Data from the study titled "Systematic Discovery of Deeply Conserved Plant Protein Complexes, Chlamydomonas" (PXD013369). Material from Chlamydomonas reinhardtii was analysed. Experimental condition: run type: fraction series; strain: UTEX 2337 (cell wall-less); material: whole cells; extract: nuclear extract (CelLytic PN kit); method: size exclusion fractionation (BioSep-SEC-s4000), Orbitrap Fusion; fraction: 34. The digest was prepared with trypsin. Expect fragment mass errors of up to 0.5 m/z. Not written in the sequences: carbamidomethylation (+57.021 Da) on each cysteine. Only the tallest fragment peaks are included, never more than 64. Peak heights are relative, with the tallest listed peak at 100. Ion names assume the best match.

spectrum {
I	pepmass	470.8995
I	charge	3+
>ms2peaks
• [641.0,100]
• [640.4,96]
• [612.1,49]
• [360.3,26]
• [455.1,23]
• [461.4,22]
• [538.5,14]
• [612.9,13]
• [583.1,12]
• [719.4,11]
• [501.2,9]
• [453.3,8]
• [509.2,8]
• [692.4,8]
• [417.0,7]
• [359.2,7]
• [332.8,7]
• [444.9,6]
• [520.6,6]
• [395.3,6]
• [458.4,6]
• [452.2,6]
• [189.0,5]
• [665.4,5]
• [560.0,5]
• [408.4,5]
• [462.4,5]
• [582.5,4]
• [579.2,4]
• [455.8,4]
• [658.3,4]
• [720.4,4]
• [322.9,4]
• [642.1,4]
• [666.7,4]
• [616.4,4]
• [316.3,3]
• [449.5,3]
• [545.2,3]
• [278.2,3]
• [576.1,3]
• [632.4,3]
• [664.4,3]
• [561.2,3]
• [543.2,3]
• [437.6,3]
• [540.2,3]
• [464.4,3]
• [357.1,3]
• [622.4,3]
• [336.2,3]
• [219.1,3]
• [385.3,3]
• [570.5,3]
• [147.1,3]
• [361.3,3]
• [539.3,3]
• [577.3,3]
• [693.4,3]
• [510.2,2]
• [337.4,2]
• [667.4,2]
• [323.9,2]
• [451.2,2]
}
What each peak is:
- y1, 147.1
- y4, 509.2
- y5, 622.4
- y6, 719.4
- y6++, 360.3
- y9++, 538.5
- y10++, 612.1
- y11++, 640.4
- b3, 336.2
- b4, 451.2
- b5, 579.2
- b6, 692.4
- y4 13C, 510.2
- b6 13C, 693.4
- y6 13C, 720.4
Peptide candidates:
1. MGFDKLPICMAK: confident, 99%
Modified residues: only the fixed ones; Molecular formula: C62H103N15O16S3; Precursor mass error: -7.3 ppm; Intensity explained: 40%; Bonds covered: 9 of 11; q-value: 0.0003; Protein match: Formate--tetrahydrofolate ligase (CHLRE_13g566000v5, A0A2K3CZE0); Location: 557-568